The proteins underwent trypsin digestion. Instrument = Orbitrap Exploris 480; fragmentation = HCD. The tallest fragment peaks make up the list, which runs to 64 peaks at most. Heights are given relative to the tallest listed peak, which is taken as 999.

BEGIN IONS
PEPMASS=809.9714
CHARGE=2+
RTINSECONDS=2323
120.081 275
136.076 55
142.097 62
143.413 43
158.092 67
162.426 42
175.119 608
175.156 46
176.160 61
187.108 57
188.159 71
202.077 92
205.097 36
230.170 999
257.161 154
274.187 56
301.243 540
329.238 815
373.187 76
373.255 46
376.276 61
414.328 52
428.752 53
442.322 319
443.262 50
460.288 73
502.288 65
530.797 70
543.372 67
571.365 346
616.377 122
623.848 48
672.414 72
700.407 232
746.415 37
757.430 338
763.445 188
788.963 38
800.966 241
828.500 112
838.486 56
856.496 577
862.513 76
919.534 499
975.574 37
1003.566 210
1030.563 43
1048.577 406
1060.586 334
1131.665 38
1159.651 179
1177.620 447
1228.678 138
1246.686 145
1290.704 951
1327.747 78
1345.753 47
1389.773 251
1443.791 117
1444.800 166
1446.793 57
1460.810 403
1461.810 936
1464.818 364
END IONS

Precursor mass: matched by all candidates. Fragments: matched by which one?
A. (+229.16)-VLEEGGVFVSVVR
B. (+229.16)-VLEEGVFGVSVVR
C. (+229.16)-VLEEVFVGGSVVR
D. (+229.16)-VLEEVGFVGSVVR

Best fit: B
Matched b and y ions stand at 19 for A, 22 for B, 16 for C and 20 for D.

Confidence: 99%
Marked peaks: 175.119 y1, 274.187 y2, 373.255 y3, 460.288 y4, 616.377 y6, 763.445 y7, 862.513 y8, 919.534 y9, 1048.577 y10, 1177.620 y11, 1290.704 y12, 329.238 b1, 442.322 b2, 571.365 b3, 700.407 b4, 757.430 b5, 856.496 b6, 1003.566 b7, 1060.586 b8, 1159.651 b9, 1246.686 b10, 1345.753 b11, 158.092 y1-NH3, 257.161 y2-NH3, 443.262 y4-NH3, 746.415 y7-NH3, 1030.563 y10-H2O, 838.486 b6-H2O, 1228.678 b10-H2O, 1327.747 b11-H2O, 301.243 a1, 414.328 a2, 543.372 a3, 672.414 a4, 828.500 a6, 975.574 a7, 1131.665 a9, 800.966 prec-H2O^2, 187.108 internal VS, 205.097 internal FG, 120.081 imm. F, 230.170 whole tag